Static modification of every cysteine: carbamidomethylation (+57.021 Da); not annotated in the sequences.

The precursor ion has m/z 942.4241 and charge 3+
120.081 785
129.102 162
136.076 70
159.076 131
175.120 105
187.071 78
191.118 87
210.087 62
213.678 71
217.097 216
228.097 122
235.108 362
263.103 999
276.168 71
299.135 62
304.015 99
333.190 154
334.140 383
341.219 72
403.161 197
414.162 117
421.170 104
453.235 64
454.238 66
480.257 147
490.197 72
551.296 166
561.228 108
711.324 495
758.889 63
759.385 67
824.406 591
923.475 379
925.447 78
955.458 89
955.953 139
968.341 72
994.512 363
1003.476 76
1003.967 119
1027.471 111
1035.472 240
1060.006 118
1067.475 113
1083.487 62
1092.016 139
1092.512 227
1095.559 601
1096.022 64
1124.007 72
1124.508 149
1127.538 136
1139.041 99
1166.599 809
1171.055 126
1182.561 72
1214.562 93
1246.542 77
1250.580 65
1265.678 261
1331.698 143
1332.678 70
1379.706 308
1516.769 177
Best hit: FDASSALCYM(+15.99)M(+15.99)HNVATAVLCAFGTR (confidence 99%)
Molecular formula: C120H185N33O38S4
Calculated monoisotopic mass: 2824.2441 Da
Mass error: +2.2 ppm
Intensity explained: 75%
Backbone bonds with an ion: 19 of 24
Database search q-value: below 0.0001
Source protein: Acyl-CoA dehydrogenase (HCBAA847_0506, A0AAI8QGJ6)
Species: Helicobacter cinaedi
Order not fixed by the main ion series: F1-D2, S5-A6, C8-M11
Matched peaks:
* 175.120 = y1
* 276.168 = y2
* 333.190 = y3
* 480.257 = y4
* 551.296 = y5
* 711.324 = y6
* 824.406 = y7
* 923.475 = y8
* 994.512 = y9
* 1095.559 = y10
* 1166.599 = y11
* 1265.678 = y12
* 1379.706 = y13
* 1516.769 = y14
* 758.889 = y14²⁺
* 1067.475 = y18²⁺
* 1124.007 = y19²⁺
* 263.103 = b2
* 334.140 = b3
* 421.170 = b4
* 453.235 = y8-H2O²⁺
* 1035.472 = y18-CH4SO²⁺
* 1092.016 = y19-CH4SO²⁺
* 403.161 = b4-H2O
* 490.197 = b5-H2O
* 561.228 = b6-H2O
* 235.108 = a2
* 159.076 = int(AS)
* 187.071 = int(DA)
* 120.081 = Imm-F
* 136.076 = Imm-Y
* 759.385 = y14²⁺ isotope
* 1092.512 = y19-CH4SO²⁺ isotope
* 1124.508 = y19²⁺ isotope

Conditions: The sample was prepared from Helicobacter cinaedi CCUG 18818 = ATCC BAA-847. The peptides result from digestion with trypsin. The mass spectrometer was Q Exactive HF.